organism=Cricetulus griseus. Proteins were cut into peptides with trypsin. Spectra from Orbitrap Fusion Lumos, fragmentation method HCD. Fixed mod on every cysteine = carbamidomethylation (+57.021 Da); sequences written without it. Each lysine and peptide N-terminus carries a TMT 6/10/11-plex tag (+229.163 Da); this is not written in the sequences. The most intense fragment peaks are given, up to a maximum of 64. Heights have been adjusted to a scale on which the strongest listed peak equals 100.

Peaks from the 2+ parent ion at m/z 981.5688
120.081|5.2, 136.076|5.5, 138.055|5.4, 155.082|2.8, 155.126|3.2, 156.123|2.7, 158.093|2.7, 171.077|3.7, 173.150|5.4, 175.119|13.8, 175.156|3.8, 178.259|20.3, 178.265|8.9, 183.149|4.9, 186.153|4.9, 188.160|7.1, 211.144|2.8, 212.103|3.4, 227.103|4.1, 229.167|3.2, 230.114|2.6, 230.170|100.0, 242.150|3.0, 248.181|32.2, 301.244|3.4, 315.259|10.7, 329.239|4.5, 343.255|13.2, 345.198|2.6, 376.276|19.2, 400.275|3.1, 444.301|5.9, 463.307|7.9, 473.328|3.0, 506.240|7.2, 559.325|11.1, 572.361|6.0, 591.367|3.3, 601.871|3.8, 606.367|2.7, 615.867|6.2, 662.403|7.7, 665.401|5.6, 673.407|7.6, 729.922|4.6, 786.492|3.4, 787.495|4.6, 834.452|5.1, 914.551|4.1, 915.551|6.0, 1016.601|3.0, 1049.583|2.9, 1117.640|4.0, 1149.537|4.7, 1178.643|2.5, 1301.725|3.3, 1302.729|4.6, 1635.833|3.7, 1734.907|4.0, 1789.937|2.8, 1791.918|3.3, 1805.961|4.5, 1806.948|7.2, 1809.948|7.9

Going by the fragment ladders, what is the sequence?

Precursor m/z = 981.5688, charge = 2+, neutral mass = 1961.123 Da.

The y series goes from the C-terminus, and its starting value is water plus a proton (19.018):
y1 376.276: +357.258 = K(+229.16)
y2 463.307: +87.031 = S
y3 591.367: +128.060 = Q
y4 662.403: +71.036 = A
y6 834.452: +172.049 = a gap (could be D + G, in either order)
The whole peptide (MH+) lies 1127.68 above the last y ion, matching a gap, not read here

b series from the N-terminal end, starting value H+ (1.007):
b1 343.255: +342.248 = L/I with the terminal +229.16
b2 444.301: +101.046 = T
b3 572.361: +128.060 = Q
b4 673.407: +101.046 = T
b5 786.492: +113.085 = L/I
b6 914.551: +128.059 = Q

Across the two ladders, b 914.551 to the complement of y 834.452: 214.13 = a gap (could be L/I + T, in either order)

From these steps alone: LTQTLQ[214.13][172.049]AQSK. Mass does not tell L from I, so L stands for either.

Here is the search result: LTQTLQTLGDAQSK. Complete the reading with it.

TL weighs 214.132, for the gap of 214.13.
GD weighs 172.048, for the gap of 172.049.
Its calculated mass is 1961.120 Da, and the precursor gives 1961.123.

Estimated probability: 99%
Ions assigned: {"tag ion": 230.170, "a1": 315.259, "b1": 343.255, "y1": 376.276, "b2": 444.301, "y2": 463.307, "b3": 572.361, "y3": 591.367, "y4": 662.403, "b4": 673.407, "b5": 786.492, "y6": 834.452, "b6": 914.551}
Likely interfering peptide: VKEGMNIVEAMER/2 at m/z 982.54, with y1 175.119, y4 506.240, b6 1117.640, y10 1149.537, y12 1635.833